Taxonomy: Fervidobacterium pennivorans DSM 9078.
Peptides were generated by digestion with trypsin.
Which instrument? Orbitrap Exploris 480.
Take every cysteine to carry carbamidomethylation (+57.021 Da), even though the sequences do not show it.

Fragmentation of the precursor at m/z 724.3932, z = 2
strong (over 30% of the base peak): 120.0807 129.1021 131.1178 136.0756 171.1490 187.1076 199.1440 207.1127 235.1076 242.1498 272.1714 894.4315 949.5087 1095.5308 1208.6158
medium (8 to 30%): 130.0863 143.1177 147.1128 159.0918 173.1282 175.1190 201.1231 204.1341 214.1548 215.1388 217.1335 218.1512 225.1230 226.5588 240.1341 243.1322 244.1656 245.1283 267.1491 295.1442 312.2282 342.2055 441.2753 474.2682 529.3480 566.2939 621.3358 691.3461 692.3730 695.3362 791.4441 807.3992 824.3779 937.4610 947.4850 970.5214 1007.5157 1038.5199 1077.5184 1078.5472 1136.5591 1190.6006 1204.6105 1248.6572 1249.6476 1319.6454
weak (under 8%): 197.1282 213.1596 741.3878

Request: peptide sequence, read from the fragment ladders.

Precursor at m/z 724.3932 and 2+, hence neutral mass 1446.772 Da.

Take water plus a proton (19.018) as the start and read the y series from the C-terminus:
y1 147.1128: +128.0950 = K
y2 204.1341: +57.0213 = G
y? 474.2682: +270.1341 = a gap, perhaps N + R
y? 621.3358: +147.0676 = F
y? 692.3730: +71.0372 = A
y? 807.3992: +115.0262 = D
y? 894.4315: +87.0323 = S
y? 1007.5157: +113.0842 = L/I
y? 1136.5591: +129.0434 = E
y? 1249.6476: +113.0885 = L/I
Gap between the last y ion and the whole peptide (MH+): 198.13 = tentatively V + V

b ladder, starting at 1.007 for a proton, read from the N-terminus:
b2 199.1440: +198.1367 = tentatively V + V
b3 312.2282: +113.0842 = L/I
b4 441.2753: +129.0471 = E

These steps get as far as [gap 198.1367]LELSDAF[gap 270.1341]GK, leaving the gaps open. Each L may be isoleucine.

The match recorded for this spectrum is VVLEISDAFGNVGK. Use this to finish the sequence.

- VV: calculated 198.137, observed 198.1367
- GNV: calculated 270.133, observed 270.1341
Its calculated mass is 1446.772 Da, and the precursor gives 1446.772.

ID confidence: firm, 99%
Assignments: y1 147.1128; y2 204.1341; y5 474.2682; y6 621.3358; y7 692.3730; y8 807.3992; y9 894.4315; y10 1007.5157; y11 1136.5591; y12 1249.6476; b2 199.1440; b3 312.2282; b4 441.2753; y1-H2O 129.1021; y1-NH3 130.0863; y2-NH3 187.1076; a2 171.1490; F immonium 120.0807
Further peaks fit a co-eluting peptide: LQLGTLEEYVER (2+), giving y1 175.1190; b2 242.1498; y4 566.2939; y5 695.3362; y6 824.3779; y7 937.4610; y9 1095.5308; y10 1208.6158